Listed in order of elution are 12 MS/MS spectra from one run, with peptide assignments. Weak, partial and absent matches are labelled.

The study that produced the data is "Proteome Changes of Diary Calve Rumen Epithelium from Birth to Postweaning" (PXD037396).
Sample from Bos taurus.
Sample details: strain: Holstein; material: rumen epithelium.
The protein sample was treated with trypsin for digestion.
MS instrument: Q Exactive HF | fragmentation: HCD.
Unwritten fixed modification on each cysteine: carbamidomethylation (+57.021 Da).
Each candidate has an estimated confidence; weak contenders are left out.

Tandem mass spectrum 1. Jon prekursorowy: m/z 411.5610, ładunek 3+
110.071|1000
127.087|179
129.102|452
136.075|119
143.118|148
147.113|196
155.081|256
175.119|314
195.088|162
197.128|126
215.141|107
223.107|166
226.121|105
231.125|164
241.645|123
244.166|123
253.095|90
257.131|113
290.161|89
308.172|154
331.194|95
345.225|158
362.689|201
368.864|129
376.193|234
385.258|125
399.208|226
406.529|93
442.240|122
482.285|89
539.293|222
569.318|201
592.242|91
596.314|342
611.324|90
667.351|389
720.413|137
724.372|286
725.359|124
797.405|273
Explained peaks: y1 +R 175.119 | y3 +VA 345.225 | y4 +H 482.285 | y4 2+ 241.645 | y5 +S 569.318 | y7 +PM 797.405 | y7 2+ 399.208 | y10 3+ +HGI 368.864 | HGI internal 308.172 | imm(H) 110.071
Top hit: KHGIPMSHVAR
Est. probability: 99%
Chemical formula: C53H89N19O13S
Precursor error: +0.3 ppm

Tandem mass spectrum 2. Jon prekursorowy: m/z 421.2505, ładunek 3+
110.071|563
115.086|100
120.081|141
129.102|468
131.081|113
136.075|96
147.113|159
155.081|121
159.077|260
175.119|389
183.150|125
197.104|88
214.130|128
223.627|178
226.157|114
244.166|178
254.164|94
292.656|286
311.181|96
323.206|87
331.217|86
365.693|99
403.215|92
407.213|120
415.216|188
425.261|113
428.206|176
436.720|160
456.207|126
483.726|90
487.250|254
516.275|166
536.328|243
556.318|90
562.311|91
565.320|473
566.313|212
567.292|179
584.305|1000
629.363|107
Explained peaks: y1 +K 147.113 | y2 +P 244.166 | y6 516.275 | y7 +L 629.363 | b2 +GR 214.130 | b3 +P 311.181 | b5 +PK 536.328 | y1-H2O 129.102 | y2-H2O 226.157 | b2-NH3 197.104
Top hit: GRPPKPLGGGTPK
Est. probability: 90%
Chemical formula: C56H96N18O15
Precursor error: -0.5 ppm
Taxon: Bos taurus

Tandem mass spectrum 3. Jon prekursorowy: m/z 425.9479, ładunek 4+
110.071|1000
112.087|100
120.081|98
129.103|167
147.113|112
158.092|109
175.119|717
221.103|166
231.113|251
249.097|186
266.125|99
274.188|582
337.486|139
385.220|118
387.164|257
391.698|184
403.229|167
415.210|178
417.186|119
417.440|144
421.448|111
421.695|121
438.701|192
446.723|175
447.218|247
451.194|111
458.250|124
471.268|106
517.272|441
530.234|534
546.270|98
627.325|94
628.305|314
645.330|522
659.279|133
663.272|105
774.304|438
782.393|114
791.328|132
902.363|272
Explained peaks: y1 +R 175.119 | y2 +V 274.188 | y3 +E 403.229 | y4 +N 517.272 | y5 +Q 645.330 | y6 +H 782.393 | y6 2+ 391.698 | b6 791.328 | y1-NH3 158.092 | y3-H2O 385.220 | y5-H2O 627.325 | y5-NH3 628.305 | y7-H2O 2+ 446.723 | y7-NH3 2+ 447.218 | b3-NH3 415.210 | b4-NH3 530.234 | b5-NH3 659.279 | b6-NH3 774.304 | b6-H2O 2+ 387.164 | b7-NH3 902.363 | b7-H2O 2+ 451.194 | precursor-H2O 4+ 421.448 | precursor-NH3 4+ 421.695 | QH internal 266.125 | imm(H) 110.071 | imm(R-NH3) 112.087 | imm(F) 120.081
Top hit: QFRDEDQHQNEVR
Est. probability: 99%
Chemical formula: C69H105N25O26
Precursor error: -2.2 ppm
Taxon: Bos taurus

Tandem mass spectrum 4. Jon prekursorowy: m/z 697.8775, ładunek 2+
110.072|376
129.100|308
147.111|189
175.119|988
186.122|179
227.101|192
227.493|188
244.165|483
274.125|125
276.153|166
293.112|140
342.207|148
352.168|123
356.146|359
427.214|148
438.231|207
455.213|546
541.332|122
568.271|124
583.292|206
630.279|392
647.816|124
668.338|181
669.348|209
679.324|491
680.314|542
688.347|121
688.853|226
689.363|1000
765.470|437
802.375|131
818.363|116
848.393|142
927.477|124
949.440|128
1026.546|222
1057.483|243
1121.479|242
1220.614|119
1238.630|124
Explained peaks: y1 +R 175.119 | y7 765.470 | y12 1238.630 | b6 630.279 | b9 +VVV 927.477 | b10 +V 1026.546 | b12 +HG 1220.614 | y3-NH3 352.168 | precursor-H2O 2+ 688.853 | precursor-NH3 2+ 689.363 | imm(H) 110.072
Top hit: RASAEDVVVVHGR
Est. probability: 90%
Chemical formula: C58H99N21O19
Precursor error: -1.5 ppm
Taxon: Bos taurus

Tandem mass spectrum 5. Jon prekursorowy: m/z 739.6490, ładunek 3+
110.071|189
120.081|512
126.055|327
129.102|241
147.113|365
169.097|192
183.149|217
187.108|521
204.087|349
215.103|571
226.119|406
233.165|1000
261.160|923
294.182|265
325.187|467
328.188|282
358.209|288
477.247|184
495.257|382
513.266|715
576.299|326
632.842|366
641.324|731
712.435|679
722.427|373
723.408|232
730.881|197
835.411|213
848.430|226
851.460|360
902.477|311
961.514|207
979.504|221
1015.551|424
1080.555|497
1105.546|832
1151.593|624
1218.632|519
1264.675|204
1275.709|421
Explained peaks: y1 +K 147.113 | y2 +N 261.160 | y3 +P 358.209 | y6 +PGE 641.324 | y8 +PL 851.460 | y1-H2O 129.102 | imm(H) 110.071 | imm(F) 120.081
Top hit: GFNHPCGCFCEPLPGEPNK
Est. probability: 90%
Chemical formula: C95H137N27O29S3
Precursor error: +0.6 ppm
Taxon: Bos taurus
Likely interfering peptide: DVIATDKEEIAFK [z=2] - b2 215.103 | y2 294.182 | b3 328.188 | y8 979.504 | y9 1080.555 | y10 1151.593 | y11 1264.675

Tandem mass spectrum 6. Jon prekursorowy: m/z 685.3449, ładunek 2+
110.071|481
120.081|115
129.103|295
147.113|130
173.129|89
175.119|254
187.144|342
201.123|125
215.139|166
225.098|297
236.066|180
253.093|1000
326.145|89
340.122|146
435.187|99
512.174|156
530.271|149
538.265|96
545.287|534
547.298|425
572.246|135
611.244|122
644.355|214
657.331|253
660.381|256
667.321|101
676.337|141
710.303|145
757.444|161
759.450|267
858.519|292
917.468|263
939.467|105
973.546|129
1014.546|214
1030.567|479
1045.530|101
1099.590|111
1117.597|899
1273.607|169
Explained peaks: y1 +R 175.119 | y4 +PFQ 547.298 | y5 +L 660.381 | y6 +V 759.450 | y7 +V 858.519 | y8 +D 973.546 | y9 +G 1030.567 | y10 +S 1117.597 | b2 +DH 253.093 | b3 +S 340.122 | b5 +GD 512.174 | b6 +V 611.244 | b7 +V 710.303 | y4-NH3 530.271 | y10-H2O 1099.590 | a2 225.098 | precursor-H2O 2+ 676.337 | imm(H) 110.071 | imm(F) 120.081
Top hit: DHSGDVVLPFQR
Est. probability: 99%
Chemical formula: C60H92N18O19
Precursor error: -2.5 ppm

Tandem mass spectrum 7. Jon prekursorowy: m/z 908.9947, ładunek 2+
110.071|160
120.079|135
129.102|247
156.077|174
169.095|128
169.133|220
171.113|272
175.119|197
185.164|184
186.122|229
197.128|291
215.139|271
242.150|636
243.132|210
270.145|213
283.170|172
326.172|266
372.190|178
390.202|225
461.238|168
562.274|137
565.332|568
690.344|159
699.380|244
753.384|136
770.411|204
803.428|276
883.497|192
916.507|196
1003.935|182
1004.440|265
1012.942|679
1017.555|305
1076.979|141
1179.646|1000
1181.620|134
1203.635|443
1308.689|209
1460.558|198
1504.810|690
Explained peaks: y1 +R 175.119 | y6 699.380 | y7 +A 770.411 | y8 +L 883.497 | y11 +PAQ 1179.646 | y12 +E 1308.689 | y14 +PV 1504.810 | b2 +AV 171.113 | b3 +A 242.150 | y7-NH3 753.384 | PVE internal 326.172
Top hit: AVAAPVEPAQLAGPELQR
Est. probability: 99%
Chemical formula: C80H133N23O25
Precursor error: -5.2 ppm
Taxon: Bos taurus

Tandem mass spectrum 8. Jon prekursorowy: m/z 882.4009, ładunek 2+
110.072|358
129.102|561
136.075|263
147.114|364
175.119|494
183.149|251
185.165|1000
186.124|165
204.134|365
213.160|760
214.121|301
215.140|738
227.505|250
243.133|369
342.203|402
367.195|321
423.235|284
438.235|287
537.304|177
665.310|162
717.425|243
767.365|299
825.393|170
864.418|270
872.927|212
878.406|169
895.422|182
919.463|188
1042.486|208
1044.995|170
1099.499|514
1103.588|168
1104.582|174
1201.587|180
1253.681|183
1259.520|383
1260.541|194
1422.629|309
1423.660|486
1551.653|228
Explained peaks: y1 +K 147.114 | y2 +G 204.134 | y3 +Y 367.195 | y4 +A 438.235 | y5 +V 537.304 | y7 +DD 767.365 | y8 +Q 895.422 | y9 +F 1042.486 | y10 +G 1099.499 | y11 +C 1259.520 | y13 +EY 1551.653 | b2 +LV 213.160 | b3 +E 342.203 | y1-H2O 129.102 | y2-H2O 186.124 | y8-NH3 878.406 | a2 185.165 | imm(Y) 136.075
Top hit: LVEYCGFQDDVAYGK
Est. probability: 99%
Chemical formula: C79H114N18O26S
Precursor error: +0.0 ppm
Taxon: Bos taurus

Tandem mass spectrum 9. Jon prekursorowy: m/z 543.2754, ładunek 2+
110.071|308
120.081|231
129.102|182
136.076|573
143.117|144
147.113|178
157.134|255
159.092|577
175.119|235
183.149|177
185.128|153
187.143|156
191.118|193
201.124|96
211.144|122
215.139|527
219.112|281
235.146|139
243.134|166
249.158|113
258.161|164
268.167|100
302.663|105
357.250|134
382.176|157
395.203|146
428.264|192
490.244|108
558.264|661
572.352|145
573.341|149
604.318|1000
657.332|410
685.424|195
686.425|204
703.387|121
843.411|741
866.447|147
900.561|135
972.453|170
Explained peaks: y1 +R 175.119 | y3 +GY 395.203 | y4 +Y 558.264 | y5 +V 657.332 | y6 +W 843.411 | y7 +E 972.453 | b2 +LE 243.134 | a2 215.139 | imm(Y) 136.076 | imm(W) 159.092
Top hit: LEWVYGYR
Est. probability: 99%
Chemical formula: C53H72N12O13
Precursor error: +1.9 ppm
Likely interfering peptide: FAYVPFGAGR [z=2] - b2 219.112 | b3 382.176 | y6 604.318 | y7 703.387 | y8 866.447

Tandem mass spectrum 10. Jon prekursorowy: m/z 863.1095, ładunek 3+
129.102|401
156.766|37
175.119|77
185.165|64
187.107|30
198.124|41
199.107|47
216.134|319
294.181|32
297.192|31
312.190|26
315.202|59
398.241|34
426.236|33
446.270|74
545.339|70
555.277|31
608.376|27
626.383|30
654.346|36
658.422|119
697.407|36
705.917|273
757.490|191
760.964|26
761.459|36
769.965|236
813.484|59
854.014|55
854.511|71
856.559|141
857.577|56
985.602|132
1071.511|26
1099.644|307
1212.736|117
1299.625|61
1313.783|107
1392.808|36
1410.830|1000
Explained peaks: b9 1071.511 | y1-H2O 129.102 | a2 185.165
Top hit: VIETNRENDKQEAWMLIELQK
Est. probability: 60%
Other candidates: something else - 40%

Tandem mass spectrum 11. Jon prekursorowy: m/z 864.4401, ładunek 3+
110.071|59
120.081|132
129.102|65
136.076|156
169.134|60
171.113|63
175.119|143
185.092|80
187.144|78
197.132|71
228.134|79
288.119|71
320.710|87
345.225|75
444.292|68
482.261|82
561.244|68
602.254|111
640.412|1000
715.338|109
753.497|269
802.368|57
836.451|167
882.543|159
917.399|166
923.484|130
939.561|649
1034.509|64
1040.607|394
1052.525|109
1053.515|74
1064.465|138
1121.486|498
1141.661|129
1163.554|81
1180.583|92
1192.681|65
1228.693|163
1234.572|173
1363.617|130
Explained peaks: y1 +R 175.119 | y3 +AV 345.225 | y4 +V 444.292 | y6 +PV 640.412 | y6 2+ 320.710 | y7 +I 753.497 | y8 +E 882.543 | y9 +G 939.561 | y10 +T 1040.607 | y11 +T 1141.661 | y12 +S 1228.693 | b5 602.254 | b6 +L 715.338 | b7 +S 802.368 | b8 +D 917.399 | b9 +F 1064.465 | b10 +G 1121.486 | b10 2+ 561.244 | b11 +L 1234.572 | b12 +E 1363.617 | GL internal 171.113 | TGE internal 288.119 | imm(H) 110.071 | imm(F) 120.081
Top hit: TFSHELSDFGLESTTGEIPVVAVR
Est. probability: 99%
Chemical formula: C115H179N29O39
Precursor error: +2.7 ppm
Taxon: Bos taurus
Likely interfering peptide: TIKDFESVNTYLQESPASVFTSK [z=3] - y4 482.261 | y8 836.451 | y9 923.484 | b9 1034.509 | y10 1052.525 | y11 1180.583

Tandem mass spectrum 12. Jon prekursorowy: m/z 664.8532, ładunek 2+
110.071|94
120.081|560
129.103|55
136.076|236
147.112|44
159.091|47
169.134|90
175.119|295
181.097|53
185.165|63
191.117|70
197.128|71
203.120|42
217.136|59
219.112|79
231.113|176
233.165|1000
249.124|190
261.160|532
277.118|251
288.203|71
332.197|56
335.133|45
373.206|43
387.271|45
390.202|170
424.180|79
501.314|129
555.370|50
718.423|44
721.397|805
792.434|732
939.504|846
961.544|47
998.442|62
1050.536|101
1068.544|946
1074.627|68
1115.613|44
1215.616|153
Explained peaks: y1 +R 175.119 | y2 +L 288.203 | y3 +V 387.271 | y4 +N 501.314 | y6 +GY 721.397 | y7 +A 792.434 | y8 +F 939.504 | y9 +E 1068.544 | y10 +F 1215.616 | b2 +LF 261.160 | b3 +E 390.202 | y9-H2O 1050.536 | a2 233.165 | FA-CO internal 191.117 | FA internal 219.112 | FE-CO internal 249.124 | FE internal 277.118 | GYN internal 335.133 | imm(F) 120.081 | imm(Y) 136.076
Top hit: LFEFAGYNVLR
Est. probability: 99%
Chemical formula: C64H93N15O16
Precursor error: -0.5 ppm
Taxon: Bos taurus